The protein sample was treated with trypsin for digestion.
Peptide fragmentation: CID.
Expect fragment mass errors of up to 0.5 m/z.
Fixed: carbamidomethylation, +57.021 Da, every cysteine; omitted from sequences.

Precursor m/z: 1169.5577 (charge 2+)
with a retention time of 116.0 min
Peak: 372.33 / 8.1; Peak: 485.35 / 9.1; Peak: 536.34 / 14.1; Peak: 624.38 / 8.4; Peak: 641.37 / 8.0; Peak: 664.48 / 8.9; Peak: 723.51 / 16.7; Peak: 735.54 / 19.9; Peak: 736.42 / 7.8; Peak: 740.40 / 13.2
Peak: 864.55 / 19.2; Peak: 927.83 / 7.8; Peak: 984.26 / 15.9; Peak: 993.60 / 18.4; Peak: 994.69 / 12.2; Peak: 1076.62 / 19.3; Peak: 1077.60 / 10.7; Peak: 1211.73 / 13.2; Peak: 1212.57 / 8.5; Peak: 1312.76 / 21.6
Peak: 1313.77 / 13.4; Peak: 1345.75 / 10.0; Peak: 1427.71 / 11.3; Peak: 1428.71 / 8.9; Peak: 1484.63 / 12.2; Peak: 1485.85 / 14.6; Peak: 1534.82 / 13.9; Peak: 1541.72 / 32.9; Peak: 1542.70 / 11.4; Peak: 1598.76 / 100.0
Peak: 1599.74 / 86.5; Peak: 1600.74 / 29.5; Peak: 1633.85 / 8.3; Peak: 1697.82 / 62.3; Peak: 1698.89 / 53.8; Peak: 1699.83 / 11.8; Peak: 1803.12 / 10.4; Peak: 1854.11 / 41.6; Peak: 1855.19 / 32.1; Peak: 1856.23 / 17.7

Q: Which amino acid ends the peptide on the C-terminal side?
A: Arginine (R).

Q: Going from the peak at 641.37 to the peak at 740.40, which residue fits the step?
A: Peak-to-peak difference 99.03; matches valine (V), residue mass 99.07.

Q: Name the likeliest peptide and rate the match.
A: NQEIGVVGGGDTAM(+15.99)EEAQFLTR
Certainty: very strong

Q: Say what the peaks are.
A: 372.33 is b(3) or y(3)-NH3, 485.35 is b(4), 536.34 is y(4), 624.38 is b(6)-NH3, 641.37 is b(6), 664.48 is y(5), 723.51 is b(7)-NH3, 735.54 is y(6), 736.42 is y(6) iso1, 740.40 is b(7), 864.55 is y(7), 927.83 is y(18)^2, 984.26 is y(19)^2, 993.60 is y(8), 994.69 is y(8) iso1, 1211.73 is y(10), 1212.57 is y(10) iso1, 1312.76 is y(11), 1313.77 is y(11) iso1, 1345.75 is b(14), 1427.71 is y(12), 1428.71 is y(12) iso1, 1484.63 is y(13), 1541.72 is y(14), 1542.70 is y(14) iso1, 1598.76 is y(15), 1599.74 is y(15) iso1, 1697.82 is y(16), 1698.89 is y(16) iso1, 1854.11 is y(18), 1855.19 is y(18) iso1

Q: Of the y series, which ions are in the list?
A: y4, y5, y6, y7, y8, y10, y11, y12, y13, y14, y15, y16, y18 and y19.